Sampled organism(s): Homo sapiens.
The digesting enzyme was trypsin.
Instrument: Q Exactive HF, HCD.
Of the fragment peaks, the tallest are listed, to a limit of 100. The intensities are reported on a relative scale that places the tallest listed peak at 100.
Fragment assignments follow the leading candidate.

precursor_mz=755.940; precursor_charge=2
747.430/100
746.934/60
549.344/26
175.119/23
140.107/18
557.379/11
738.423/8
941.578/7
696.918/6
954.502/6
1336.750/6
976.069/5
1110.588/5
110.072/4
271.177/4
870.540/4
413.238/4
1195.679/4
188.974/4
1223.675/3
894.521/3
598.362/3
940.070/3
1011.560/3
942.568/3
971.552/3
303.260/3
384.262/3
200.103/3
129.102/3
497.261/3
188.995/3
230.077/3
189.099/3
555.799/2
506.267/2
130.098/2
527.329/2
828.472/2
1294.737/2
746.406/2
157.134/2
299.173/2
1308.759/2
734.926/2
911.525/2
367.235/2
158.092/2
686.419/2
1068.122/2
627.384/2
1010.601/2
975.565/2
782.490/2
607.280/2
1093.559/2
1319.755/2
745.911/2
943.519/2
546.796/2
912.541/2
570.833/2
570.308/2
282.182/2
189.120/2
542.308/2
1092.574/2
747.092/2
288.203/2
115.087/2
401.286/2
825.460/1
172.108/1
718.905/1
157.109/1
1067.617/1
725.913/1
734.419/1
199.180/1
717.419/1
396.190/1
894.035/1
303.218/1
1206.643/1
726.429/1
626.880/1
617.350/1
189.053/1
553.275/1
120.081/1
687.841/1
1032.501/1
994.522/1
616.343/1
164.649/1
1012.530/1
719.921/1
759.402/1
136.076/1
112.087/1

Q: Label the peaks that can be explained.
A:
175.119,y1
288.203,y2
401.286,y3
557.379,y5
686.419,y6
870.540,y8
941.578,y9
549.344,y10++
200.103,b2
299.173,b3
825.460,b8
413.238,b8++
954.502,b9
506.267,b10++
1110.588,b11
555.799,b11++
1223.675,b12
1336.750,b13
157.109,y1-H2O
158.092,y1-NH3
384.262,y3-NH3
1195.679,y11-NH3
1294.737,y12-NH3
396.190,b4-H2O
553.275,b5-NH3
497.261,b10-H2O++
1092.574,b11-H2O
1093.559,b11-NH3
546.796,b11-H2O++
1206.643,b12-NH3
172.108,a2
271.177,a3
1308.759,a13
746.934,p-H2O++
747.430,p-NH3++
112.087,imm(R-NH3)

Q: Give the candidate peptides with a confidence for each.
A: {"QAVDRALAEGVLLR": "99%"}

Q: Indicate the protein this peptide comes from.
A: Glutathione synthetase (GSS, P48637), residues 21 to 34.

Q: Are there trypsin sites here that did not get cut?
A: Missed cleavage count: 1; located after R5.

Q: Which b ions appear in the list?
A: b2, b3, b8, b9, b10, b11, b12 and b13.

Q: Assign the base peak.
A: m/z 747.430 represents p-NH3++, namely the whole peptide after loss of ammonia.